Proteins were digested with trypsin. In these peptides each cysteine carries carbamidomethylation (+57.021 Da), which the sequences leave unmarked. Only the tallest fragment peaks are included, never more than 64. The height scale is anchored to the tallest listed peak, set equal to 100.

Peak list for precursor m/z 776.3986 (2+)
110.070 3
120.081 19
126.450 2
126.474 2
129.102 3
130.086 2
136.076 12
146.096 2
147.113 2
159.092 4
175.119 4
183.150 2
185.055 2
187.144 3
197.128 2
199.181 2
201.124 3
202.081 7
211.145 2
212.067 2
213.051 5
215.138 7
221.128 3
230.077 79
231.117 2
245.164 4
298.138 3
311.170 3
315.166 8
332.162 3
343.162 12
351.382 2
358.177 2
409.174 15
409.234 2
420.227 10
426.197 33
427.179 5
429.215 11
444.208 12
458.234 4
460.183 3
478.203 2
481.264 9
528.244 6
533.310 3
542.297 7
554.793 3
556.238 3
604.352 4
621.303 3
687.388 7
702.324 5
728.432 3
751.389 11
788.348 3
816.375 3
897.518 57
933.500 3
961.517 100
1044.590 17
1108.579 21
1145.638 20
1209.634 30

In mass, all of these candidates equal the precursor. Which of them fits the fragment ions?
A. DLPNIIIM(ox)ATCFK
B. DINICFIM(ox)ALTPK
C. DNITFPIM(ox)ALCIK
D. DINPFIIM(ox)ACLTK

C fits best.

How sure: 99%
Annotation: [(961.517, "y8+"), (230.077, "b2+"), (897.518, "y8-CH4SO+"), (426.197, "b4-H2O+"), (1209.634, "y10+"), (1108.579, "y9+"), (1145.638, "y10-CH4SO+"), (120.081, "imm F"), (1044.590, "y9-CH4SO+"), (343.162, "b3+"), (444.208, "b4+"), (751.389, "y6+"), (429.215, "PIM(ox)A internal"), (420.227, "y3+"), (481.264, "y8++"), (315.166, "a3+"), (542.297, "PIM(ox)AL internal"), (215.138, "IT internal"), (202.081, "a2+"), (687.388, "y6-CH4SO+"), (213.051, "b2-NH3+"), (427.179, "b4-NH3+"), (604.352, "y5+"), (129.102, "y1-H2O+"), (554.793, "y9++"), (332.162, "IM(ox)A internal"), (187.144, "IT-CO internal"), (533.310, "y4+"), (211.145, "PI internal"), (147.113, "y1+"), (212.067, "b2-H2O+"), (358.177, "PIM(ox) internal"), (183.150, "PI-CO internal"), (130.086, "y1-NH3+"), (197.128, "IT-H2O internal")]